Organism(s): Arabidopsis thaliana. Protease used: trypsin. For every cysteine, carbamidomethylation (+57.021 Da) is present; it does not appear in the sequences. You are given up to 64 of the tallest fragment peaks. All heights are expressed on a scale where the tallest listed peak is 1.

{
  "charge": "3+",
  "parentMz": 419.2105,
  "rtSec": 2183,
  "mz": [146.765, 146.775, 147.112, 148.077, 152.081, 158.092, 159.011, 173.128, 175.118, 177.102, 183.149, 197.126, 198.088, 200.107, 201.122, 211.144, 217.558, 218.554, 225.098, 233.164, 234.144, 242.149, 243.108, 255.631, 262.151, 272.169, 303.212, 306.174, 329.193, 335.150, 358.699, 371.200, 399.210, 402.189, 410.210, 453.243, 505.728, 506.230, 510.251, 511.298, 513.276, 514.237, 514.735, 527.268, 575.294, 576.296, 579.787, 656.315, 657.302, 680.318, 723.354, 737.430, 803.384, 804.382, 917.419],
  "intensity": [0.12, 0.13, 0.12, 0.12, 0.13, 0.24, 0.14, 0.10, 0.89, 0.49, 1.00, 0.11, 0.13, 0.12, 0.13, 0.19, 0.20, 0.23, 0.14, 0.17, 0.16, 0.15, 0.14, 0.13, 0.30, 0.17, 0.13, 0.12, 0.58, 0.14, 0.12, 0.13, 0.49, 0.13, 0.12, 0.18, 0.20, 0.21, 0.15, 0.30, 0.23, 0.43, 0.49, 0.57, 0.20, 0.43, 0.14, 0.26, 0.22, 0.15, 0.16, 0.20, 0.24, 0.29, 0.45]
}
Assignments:
- 183.149: a2
- 175.118: y1
- 527.268: y4
- 514.735: y8-NH3++
- 399.210: y3
- 917.419: y7
- 514.237: y8-H2O++
- 262.151: y2
- 656.315: y5
- 803.384: y6
- 158.092: y1-NH3
- 211.144: b2
- 453.243: b4
- 242.149: int IQ
- 510.251: y4-NH3
- 579.787: y9++
- 225.098: int HS
- 243.108: int QN
- 402.189: y6++
- 200.107: y3++
Plausible peptides: {"PIQNFEQHSR": "confident"}
Mods: none; Calculated mass: 1254.6105 Da; Error: -0.7 ppm; Explained intensity: 50%; Bond coverage: 9 of 9; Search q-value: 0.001; Cleavage: one end was not made by the enzyme